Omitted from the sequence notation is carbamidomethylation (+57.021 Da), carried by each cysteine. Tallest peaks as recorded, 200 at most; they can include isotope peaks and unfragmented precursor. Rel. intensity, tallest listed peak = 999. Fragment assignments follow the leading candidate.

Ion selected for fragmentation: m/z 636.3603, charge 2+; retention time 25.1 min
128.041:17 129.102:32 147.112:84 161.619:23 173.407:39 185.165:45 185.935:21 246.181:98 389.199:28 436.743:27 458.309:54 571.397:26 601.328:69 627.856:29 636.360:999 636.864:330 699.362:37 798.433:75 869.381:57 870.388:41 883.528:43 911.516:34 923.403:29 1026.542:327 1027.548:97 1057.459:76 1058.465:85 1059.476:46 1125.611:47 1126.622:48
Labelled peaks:
- 147.11: y1
- 246.18: y2
- 883.53: y9
- 389.20: b3
- 699.36: b7
- 798.43: b8
- 911.52: b9
- 1026.54: b10
- 1125.61: b11
- 129.10: y1-H2O
- 636.36: p(2+)
- 636.86: p(2+) M+1
- 1027.55: b10 M+1
- 1126.62: b11 M+1
Best match: TMRPAAAVLDVK
Reliability: high, 99%
Close rivals: none in contention
Mods: none
Precursor error: -0.5 ppm
Backbone bonds with an ion: 6 of 11
Observed mass: 1270.706 Da

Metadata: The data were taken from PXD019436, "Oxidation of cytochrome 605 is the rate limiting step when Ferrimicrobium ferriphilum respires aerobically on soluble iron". The material is from Ferrimicrobium acidiphilum DSM 19497. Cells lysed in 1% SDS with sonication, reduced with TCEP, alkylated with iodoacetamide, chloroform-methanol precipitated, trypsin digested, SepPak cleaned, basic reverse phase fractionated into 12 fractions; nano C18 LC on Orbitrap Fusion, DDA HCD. Experimental condition: strain: DSM 19497; material: cells. Peptides were produced with trypsin as the protease. Fragmentation: HCD; instrument: Orbitrap Fusion.